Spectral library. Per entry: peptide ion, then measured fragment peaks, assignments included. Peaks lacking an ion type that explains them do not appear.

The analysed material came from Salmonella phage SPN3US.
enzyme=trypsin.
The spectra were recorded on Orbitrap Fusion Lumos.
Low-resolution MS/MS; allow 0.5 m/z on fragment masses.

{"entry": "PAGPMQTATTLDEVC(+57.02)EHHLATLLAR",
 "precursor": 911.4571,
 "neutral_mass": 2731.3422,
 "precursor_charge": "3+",
 "ions": [[110.08, 4585, "imm H"], [141.20, 4233, "a2+"], [169.04, 3423, "b2+"], [175.11, 4912, "y1+"], [226.13, 5390, "b3+"], [228.15, 1308, "y2-H2O+"], [246.17, 2276, "y2+"], [359.24, 2983, "y3+"], [447.93, 2314, "y8++"], [454.25, 2656, "b5+ or y4-H2O+"], [472.30, 2590, "y4+"], [573.44, 3808, "y5+"], [580.91, 1940, "y10++"], [582.27, 3652, "b6+"], [583.40, 1283, "b6+ isotope"], [644.41, 5737, "y6+"], [645.30, 1521, "y6+ isotope"], [660.74, 3181, "y11++ or y17+++"], [710.42, 3813, "y12++"], [757.45, 7924, "y7+"], [758.44, 2900, "y7+ isotope"], [775.36, 3266, "y13++"], [832.51, 3725, "y14++"], [855.43, 2885, "b9+"], [879.47, 3393, "y24+++"], [889.42, 1647, "y15++"], [894.50, 9560, "y8+"], [895.49, 3701, "y8+ isotope"], [905.78, 3305, "prec-H2O+++"], [939.69, 6249, "y16++"], [990.23, 8905, "y17++"], [1025.51, 4116, "y18++"], [1031.58, 3630, "y9+"], [1032.54, 2146, "y9+ isotope"], [1076.36, 9999, "y19++"], [1140.57, 1317, "y20++"], [1160.59, 1711, "y10+"], [1320.57, 2473, "y11+"]]}
Reliability: near certain

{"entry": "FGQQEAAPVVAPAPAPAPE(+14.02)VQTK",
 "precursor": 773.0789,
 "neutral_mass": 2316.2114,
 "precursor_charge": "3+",
 "ions": [[147.09, 1788, "y1+"], [358.10, 3015, "y6++ or y3-H2O+"], [376.22, 1361, "y3+"], [415.19, 3379, "b8++"], [442.40, 5366, "y8++"], [475.29, 1651, "y4+"], [644.21, 1044, "b6-NH3+"], [661.21, 1484, "b6+"], [697.30, 1321, "y6-H2O+"], [715.30, 9999, "y6+"], [716.30, 4140, "y6+ isotope"], [732.23, 6855, "b7+"], [733.24, 1371, "b7+ isotope"], [786.36, 2041, "y7+"], [883.39, 8373, "y8+"], [884.40, 4777, "y8+ isotope"], [928.39, 3933, "b9+"], [929.39, 2407, "b9+ isotope"], [1051.40, 3676, "y10+"], [1219.66, 1658, "y12+"]]}
Reliability: very likely